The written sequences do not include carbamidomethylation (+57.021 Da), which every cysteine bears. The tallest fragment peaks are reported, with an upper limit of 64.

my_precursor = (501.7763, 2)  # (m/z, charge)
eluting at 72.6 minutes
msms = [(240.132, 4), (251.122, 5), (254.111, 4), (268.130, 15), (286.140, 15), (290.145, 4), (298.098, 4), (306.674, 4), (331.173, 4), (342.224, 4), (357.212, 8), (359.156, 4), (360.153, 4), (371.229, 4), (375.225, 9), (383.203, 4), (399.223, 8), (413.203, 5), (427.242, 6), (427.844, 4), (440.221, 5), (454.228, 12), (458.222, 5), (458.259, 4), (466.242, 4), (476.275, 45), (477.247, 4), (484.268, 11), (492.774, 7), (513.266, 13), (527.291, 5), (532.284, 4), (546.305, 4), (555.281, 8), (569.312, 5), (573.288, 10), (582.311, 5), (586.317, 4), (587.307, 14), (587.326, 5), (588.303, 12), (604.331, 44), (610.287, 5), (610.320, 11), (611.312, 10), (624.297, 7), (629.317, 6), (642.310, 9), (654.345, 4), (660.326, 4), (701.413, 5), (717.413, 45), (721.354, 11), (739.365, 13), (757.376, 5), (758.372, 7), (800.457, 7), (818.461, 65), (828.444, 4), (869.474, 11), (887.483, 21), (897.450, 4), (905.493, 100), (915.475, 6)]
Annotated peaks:
  268.13 b3-H2O
  286.14 b3
  357.21 y3-H2O
  359.16 internal QTE
  371.23 a4
  375.23 y3
  399.22 b4
  458.22 internal QTEV
  458.26 y4-H2O
  476.28 y4
  492.77 precursor-H2O++
  527.29 b5
  586.32 y5-H2O
  587.31 y5-NH3
  604.33 y5
  610.32 b6-H2O
  611.31 b6-NH3
  717.41 y6
  739.37 b7-H2O
  757.38 b7
  800.46 y7-H2O
  818.46 y7
  887.48 y8-H2O
  905.49 y8
Candidate peptides:
1. PSTIQTEVK (confidence 50%)
2. PSTLQTEVK (confidence 50%)
Precursor neutral mass: 1001.538 Da

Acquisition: Organism(s): Adineta vaga. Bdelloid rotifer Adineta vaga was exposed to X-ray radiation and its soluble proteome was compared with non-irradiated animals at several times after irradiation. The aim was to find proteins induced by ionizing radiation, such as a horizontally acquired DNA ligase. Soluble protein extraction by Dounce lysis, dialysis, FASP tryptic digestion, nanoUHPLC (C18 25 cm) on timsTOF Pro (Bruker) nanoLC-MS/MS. Experimental condition: material: whole animal soluble protein extract. Protein cleavage by trypsin. Instrument used: timsTOF Pro.